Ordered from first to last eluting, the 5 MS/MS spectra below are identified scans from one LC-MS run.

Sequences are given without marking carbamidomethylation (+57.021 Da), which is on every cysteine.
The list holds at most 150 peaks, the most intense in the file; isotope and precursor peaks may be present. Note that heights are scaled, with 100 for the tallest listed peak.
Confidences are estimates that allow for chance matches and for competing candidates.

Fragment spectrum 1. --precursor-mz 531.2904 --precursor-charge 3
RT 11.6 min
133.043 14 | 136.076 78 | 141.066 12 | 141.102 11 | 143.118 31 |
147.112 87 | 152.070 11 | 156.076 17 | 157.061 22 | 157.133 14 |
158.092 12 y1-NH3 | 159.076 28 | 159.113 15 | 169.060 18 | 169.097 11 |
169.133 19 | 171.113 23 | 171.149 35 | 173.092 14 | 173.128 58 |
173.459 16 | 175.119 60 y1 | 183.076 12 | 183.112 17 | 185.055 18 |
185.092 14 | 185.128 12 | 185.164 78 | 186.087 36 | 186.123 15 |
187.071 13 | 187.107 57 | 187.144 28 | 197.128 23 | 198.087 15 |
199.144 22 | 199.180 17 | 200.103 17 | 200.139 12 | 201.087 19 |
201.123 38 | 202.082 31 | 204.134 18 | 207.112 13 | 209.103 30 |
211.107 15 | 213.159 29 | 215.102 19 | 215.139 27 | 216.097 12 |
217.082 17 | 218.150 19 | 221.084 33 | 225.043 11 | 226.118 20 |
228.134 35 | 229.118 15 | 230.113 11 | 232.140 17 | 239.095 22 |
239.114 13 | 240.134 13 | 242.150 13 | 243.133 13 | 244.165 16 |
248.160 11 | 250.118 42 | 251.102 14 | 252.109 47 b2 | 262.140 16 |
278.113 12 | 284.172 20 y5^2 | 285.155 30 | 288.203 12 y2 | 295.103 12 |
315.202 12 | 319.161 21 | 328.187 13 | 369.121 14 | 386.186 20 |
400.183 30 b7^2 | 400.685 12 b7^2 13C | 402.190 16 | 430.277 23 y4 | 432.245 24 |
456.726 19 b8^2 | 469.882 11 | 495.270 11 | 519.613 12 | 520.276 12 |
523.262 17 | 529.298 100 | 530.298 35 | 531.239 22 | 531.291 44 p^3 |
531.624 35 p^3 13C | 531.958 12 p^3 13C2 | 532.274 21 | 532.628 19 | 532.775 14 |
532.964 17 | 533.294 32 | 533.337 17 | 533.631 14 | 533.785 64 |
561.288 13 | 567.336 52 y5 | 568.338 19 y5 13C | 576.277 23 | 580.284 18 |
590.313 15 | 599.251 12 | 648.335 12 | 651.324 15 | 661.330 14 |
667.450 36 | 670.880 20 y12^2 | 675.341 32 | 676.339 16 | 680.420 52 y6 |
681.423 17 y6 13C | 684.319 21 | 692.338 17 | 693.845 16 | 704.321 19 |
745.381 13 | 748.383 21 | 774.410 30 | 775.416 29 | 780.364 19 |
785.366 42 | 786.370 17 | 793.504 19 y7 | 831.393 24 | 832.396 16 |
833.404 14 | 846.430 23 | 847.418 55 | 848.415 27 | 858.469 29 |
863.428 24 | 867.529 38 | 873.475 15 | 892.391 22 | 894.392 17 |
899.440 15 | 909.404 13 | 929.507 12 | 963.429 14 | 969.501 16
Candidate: HNHTATHLLHAALR
Probability correct: 90%

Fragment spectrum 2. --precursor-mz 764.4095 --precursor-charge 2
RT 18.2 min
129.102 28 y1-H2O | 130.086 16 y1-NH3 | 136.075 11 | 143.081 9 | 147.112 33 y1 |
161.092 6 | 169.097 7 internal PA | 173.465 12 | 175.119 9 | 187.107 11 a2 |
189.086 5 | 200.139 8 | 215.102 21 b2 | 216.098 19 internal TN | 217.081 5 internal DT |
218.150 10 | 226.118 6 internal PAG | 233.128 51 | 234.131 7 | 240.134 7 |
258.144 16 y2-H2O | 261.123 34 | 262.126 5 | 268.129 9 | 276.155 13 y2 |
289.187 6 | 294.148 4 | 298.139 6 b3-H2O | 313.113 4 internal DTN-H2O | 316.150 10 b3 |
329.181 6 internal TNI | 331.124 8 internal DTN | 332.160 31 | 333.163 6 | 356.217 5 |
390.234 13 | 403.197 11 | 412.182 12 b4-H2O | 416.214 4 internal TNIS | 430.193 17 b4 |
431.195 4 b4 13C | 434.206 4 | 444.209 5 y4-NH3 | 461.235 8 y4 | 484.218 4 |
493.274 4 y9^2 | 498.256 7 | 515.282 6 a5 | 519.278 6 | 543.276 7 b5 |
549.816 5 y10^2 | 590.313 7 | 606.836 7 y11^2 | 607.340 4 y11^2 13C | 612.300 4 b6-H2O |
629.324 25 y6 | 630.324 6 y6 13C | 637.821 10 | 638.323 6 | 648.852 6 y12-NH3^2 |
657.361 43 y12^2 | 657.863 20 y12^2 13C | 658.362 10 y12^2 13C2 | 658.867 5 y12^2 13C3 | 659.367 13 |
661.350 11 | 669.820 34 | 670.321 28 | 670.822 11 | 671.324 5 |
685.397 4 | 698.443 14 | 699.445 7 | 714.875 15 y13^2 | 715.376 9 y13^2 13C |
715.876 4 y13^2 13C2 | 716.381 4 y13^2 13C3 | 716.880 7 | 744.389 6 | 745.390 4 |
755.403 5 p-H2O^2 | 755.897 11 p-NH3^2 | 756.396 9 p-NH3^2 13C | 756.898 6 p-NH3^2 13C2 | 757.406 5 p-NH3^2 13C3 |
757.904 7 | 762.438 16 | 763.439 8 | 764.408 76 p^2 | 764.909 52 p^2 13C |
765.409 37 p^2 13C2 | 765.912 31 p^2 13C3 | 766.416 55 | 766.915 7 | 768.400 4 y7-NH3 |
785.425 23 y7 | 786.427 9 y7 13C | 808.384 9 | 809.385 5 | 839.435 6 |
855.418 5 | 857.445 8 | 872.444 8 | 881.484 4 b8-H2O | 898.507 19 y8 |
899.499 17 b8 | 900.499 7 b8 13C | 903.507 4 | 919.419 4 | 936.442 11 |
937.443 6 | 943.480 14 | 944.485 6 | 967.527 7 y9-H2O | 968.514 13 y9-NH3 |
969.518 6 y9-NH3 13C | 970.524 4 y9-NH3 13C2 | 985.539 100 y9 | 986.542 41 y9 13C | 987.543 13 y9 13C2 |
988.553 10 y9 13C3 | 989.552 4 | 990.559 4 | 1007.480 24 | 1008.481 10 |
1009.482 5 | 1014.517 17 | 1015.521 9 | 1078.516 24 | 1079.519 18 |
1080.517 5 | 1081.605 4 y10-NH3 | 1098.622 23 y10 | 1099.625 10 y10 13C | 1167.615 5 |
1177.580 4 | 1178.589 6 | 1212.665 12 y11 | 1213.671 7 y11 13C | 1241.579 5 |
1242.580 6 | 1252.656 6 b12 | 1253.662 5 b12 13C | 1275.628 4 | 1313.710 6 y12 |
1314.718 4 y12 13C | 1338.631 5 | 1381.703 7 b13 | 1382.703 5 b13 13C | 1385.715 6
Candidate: VDTNISIRPAGQEK
Probability correct: 99%
Probably co-isolated: STPYAAQM(ox)AAETAAK (2+, m/z 763.86): 189.086 = b2; 218.150 = y2; 289.187 = y3; 390.234 = y4; 519.278 = y5; 590.313 = y6; 661.350 = y7; 808.384 = y8; 936.442 = y9; 1007.480 = y10; 1078.516 = y11; 1241.579 = y12; 1338.631 = y13

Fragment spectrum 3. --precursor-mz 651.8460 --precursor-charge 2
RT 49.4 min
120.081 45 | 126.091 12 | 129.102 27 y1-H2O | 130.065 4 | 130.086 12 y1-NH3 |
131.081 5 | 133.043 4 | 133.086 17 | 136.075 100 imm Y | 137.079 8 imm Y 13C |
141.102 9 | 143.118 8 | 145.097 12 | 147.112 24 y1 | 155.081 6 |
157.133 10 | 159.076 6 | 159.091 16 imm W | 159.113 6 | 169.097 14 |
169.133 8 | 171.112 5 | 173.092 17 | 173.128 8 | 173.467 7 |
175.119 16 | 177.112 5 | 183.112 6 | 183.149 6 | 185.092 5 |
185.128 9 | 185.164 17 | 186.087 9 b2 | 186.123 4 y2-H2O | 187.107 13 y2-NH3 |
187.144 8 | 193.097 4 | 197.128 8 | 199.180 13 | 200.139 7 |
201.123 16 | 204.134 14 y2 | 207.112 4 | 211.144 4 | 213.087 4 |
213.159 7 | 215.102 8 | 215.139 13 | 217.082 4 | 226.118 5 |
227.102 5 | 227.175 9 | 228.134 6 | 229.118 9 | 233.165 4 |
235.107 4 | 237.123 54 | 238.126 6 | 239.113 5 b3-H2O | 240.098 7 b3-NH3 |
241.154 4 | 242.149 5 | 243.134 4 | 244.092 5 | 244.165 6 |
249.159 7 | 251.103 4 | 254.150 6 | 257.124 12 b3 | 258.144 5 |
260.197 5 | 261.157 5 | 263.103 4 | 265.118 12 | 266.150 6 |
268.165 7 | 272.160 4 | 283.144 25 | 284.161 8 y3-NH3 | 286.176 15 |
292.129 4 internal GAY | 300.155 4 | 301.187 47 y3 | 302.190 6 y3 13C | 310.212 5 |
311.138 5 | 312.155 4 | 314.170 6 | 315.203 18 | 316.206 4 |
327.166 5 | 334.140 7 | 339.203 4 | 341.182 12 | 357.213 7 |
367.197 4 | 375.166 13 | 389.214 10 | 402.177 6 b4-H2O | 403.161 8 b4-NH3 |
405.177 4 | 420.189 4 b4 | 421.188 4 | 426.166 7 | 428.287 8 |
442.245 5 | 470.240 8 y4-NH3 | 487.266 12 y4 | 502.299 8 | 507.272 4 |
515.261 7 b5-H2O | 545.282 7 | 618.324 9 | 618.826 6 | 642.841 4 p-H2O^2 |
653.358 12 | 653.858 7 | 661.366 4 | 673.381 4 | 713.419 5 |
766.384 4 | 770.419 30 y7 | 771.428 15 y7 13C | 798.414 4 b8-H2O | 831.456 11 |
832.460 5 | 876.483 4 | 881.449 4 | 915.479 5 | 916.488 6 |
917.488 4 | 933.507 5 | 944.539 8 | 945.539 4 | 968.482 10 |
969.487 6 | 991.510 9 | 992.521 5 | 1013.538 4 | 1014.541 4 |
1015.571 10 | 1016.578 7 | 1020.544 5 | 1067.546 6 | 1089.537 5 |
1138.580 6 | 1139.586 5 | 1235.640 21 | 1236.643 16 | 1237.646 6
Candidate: QGAYIPSVWPGK
Probability correct: 99%
Probably co-isolated: TALALDTIINQK (2+, m/z 650.88): 173.092 = b2; 286.176 = b3; 357.213 = b4; 389.214 = y3; 502.299 = y4; 831.456 = y7; 944.539 = y8; 1015.571 = y9

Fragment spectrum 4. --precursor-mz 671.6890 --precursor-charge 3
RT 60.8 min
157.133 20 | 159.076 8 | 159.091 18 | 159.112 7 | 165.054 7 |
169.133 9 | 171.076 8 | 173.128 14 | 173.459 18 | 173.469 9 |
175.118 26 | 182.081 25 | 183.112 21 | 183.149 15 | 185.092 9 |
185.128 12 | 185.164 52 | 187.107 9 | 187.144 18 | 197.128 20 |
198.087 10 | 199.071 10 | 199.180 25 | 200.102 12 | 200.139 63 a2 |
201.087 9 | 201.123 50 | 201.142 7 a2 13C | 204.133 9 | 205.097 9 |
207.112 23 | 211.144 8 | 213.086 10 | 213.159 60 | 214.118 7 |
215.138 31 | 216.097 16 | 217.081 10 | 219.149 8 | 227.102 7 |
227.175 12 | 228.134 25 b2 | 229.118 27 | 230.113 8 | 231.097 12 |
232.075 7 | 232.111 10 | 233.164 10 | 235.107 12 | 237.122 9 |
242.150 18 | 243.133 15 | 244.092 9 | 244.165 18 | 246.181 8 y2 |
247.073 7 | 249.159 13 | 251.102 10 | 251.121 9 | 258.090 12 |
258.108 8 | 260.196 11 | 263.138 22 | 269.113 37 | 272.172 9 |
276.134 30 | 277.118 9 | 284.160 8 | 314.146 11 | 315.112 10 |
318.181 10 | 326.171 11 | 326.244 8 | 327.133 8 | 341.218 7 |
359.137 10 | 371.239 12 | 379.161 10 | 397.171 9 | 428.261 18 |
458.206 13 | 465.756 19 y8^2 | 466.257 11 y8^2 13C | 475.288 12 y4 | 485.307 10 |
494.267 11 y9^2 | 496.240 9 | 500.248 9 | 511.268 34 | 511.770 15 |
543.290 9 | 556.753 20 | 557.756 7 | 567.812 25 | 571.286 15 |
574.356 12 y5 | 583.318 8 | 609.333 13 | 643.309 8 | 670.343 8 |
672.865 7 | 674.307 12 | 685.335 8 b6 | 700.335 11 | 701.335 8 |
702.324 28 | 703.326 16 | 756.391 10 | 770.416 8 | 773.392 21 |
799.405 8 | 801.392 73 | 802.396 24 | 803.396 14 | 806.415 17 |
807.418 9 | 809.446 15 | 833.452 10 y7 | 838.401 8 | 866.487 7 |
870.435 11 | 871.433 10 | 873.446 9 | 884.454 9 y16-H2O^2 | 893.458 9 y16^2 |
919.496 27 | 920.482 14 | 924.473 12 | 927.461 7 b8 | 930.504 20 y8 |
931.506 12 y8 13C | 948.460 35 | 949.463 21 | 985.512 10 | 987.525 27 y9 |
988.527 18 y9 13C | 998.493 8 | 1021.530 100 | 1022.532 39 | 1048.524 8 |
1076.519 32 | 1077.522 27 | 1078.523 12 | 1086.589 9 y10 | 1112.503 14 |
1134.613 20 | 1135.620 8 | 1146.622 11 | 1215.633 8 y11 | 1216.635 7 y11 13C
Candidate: NLPCTVIEVGPCVVTQVK
Probability correct: 90%

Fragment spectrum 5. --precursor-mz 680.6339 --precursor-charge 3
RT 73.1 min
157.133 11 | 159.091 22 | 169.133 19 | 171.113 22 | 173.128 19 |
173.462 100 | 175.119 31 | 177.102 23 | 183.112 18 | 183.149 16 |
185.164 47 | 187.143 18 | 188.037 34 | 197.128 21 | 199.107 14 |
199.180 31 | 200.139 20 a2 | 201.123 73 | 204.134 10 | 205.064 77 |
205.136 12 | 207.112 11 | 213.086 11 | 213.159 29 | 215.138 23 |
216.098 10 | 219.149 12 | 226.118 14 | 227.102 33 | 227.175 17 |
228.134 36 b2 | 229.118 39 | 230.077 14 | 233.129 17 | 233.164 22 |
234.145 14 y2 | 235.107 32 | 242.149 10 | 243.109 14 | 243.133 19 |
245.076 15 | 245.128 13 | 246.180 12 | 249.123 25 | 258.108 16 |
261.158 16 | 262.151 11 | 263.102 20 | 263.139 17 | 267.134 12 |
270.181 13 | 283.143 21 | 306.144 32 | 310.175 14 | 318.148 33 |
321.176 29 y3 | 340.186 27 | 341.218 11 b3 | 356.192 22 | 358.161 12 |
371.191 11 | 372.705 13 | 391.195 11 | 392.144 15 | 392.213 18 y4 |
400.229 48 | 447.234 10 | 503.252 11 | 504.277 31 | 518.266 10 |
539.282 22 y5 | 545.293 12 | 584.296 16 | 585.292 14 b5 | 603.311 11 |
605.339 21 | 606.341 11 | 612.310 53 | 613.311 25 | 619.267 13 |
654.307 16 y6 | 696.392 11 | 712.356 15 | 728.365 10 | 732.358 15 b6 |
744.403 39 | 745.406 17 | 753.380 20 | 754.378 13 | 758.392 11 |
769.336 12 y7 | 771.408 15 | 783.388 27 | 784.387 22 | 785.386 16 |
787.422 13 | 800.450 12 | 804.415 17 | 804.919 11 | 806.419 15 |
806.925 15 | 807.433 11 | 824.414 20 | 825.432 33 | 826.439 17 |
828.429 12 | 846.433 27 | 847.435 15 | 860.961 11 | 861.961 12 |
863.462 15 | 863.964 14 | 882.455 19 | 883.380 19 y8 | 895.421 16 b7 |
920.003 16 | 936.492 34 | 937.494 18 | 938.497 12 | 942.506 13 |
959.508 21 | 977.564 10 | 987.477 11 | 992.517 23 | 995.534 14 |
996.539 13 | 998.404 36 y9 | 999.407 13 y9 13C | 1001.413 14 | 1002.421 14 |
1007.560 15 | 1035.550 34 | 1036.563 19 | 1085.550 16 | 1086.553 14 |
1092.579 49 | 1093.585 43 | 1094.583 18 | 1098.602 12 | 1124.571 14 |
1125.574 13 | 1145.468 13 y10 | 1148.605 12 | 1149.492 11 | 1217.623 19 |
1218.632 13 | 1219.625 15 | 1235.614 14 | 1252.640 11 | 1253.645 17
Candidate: LNIDEFYFDNDDFASSK
Probability correct: 90%

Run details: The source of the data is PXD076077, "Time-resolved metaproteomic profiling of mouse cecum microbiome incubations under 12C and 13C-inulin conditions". The enzyme used for digestion was trypsin. Instrument = Orbitrap Fusion; fragmentation = HCD.